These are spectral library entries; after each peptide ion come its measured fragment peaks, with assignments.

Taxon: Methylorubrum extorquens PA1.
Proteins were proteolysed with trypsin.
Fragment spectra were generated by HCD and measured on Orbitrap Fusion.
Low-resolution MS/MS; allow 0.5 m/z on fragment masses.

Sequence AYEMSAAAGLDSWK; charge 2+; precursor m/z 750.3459
136.02 (398) (imm Y)
186.02 (160)
194.94 (149)
207.10 (941) (a2+)
215.02 (117)
235.18 (999) (b2+)
246.17 (126)
333.23 (176) (y2+)
346.08 (152) (b3-H2O+)
361.10 (133)
364.05 (553) (b3+)
383.71 (161)
400.97 (157)
457.29 (126)
482.02 (213)
486.57 (134)
501.71 (151)
504.27 (212)
511.73 (188)
535.11 (230)
539.88 (175)
543.23 (143)
570.25 (132)
592.45 (134)
600.79 (207)
614.55 (197)
665.54 (193)
676.55 (151)
693.11 (175)
695.29 (165)
696.20 (172)
699.83 (200)
705.38 (709) (y6+)
706.59 (289)
711.19 (173)
716.56 (208)
718.74 (158)
719.59 (219)
723.66 (155)
731.94 (264)
742.17 (149)
744.01 (167)
747.01 (128)
756.51 (126)
776.44 (363) (y7+)
777.63 (181) (y7+ iso1)
795.64 (146)
796.51 (128)
818.57 (183)
831.45 (306)
847.48 (601) (y8+)
848.42 (192) (y8+ iso1)
858.44 (144)
896.57 (185)
908.23 (193)
912.56 (143)
918.60 (270) (y9+)
919.42 (157) (y9+ iso1)
944.81 (144)
960.50 (136)
1005.59 (528) (y10+)
1006.50 (157) (y10+ iso1)
1121.76 (203)
1136.62 (139) (y11+)
Chance of being right: 99%